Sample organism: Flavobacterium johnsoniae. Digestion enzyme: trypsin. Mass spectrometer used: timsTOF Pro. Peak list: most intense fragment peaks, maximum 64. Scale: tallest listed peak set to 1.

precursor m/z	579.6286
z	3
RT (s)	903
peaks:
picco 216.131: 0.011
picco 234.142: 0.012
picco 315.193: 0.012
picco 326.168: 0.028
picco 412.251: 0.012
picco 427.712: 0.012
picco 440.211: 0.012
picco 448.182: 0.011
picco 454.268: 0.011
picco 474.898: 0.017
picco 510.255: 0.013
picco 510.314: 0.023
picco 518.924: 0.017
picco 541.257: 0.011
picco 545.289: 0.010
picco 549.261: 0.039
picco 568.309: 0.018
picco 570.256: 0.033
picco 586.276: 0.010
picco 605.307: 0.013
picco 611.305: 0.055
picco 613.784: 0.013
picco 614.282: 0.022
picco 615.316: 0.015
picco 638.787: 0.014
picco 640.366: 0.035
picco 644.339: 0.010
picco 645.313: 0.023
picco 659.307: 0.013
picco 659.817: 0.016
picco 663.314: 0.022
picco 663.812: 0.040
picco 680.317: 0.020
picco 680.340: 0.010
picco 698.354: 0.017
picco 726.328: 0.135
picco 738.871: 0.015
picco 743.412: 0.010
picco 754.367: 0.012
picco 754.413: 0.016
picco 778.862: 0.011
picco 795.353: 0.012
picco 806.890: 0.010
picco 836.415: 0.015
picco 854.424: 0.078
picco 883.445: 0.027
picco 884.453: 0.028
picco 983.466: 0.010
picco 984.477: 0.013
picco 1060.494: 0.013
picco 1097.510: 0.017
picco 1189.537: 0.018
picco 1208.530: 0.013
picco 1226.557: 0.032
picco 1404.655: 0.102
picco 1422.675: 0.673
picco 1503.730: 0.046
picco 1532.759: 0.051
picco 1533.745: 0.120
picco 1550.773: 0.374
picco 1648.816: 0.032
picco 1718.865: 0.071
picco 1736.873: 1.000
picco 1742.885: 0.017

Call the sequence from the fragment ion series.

Precursor neutral mass is 1735.864 Da (m/z 579.6286, charge state 3+).

y ladder from the C-terminus, baseline water + proton = 19.018:
y2 234.142: +215.124 = maybe K + S; order not shown
y4 510.255: +276.113 = maybe E + F; order not shown
y5 611.305: +101.050 = T
y6 726.328: +115.023 = D
y7 854.424: +128.096 = K
y8 983.466: +129.042 = E
y9 1097.510: +114.044 = N
y10 1226.557: +129.047 = E
y12 1422.675: +196.118 = maybe P + V; order not shown
y13 1550.773: +128.098 = K
From the last y ion up to MH+: 186.10 = maybe W, or S + V; order not shown

Series: b; read from: N-terminus; start: a proton (1.007):
b ion 412.251: +411.244 = residues not identified by this step
b ion 640.366: +228.115 = maybe D + L/I, or E + V; order not shown
b ion 754.413: +114.047 = N
b ion 883.445: +129.032 = E
b ion 1503.730: +620.285 = residues not identified by this step
From the last b ion to the whole peptide (MH+, less water): 215.13 = maybe K + S; order not shown

Given the precursor mass, the b ion at 412.251 and the y ion at 1422.675 break bonds that are 97.05 apart: P
Given the precursor mass, the b ion at 412.251 and the y ion at 1226.557 break bonds that are 99.07 apart: V

These singly charged ions give only part of the sequence: [186.10 Da]KPVENEKDT[276.113 Da][215.124 Da].

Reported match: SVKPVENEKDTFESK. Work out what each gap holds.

Gap 186.10 -> SV (186.100)
Gap 276.113 -> FE (276.111)
Gap 215.124 -> SK (215.127)
Its calculated mass is 1735.863 Da, and the precursor gives 1735.864.

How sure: very high
Peaks accounted for: 216.131 (y2-H2O), 234.142 (y2), 326.168 (internal PVE), 412.251 (b4), 427.712 (y7^2), 440.211 (internal PVEN), 454.268 (internal KPVE), 474.898 (y12^3), 510.255 (y4), 549.261 (y9^2), 605.307 (b11-H2O^2), 611.305 (y5), 613.784 (y10^2), 640.366 (b6), 663.314 (y11^2), 726.328 (y6), 754.413 (b7), 836.415 (y7-H2O), 854.424 (y7), 883.445 (b8), 884.453 (b8 iso1), 983.466 (y8), 1097.510 (y9), 1208.530 (y10-H2O), 1226.557 (y10), 1404.655 (y12-H2O), 1422.675 (y12), 1503.730 (b13), 1532.759 (y13-H2O), 1533.745 (y13-NH3), 1550.773 (y13), 1736.873 (parent)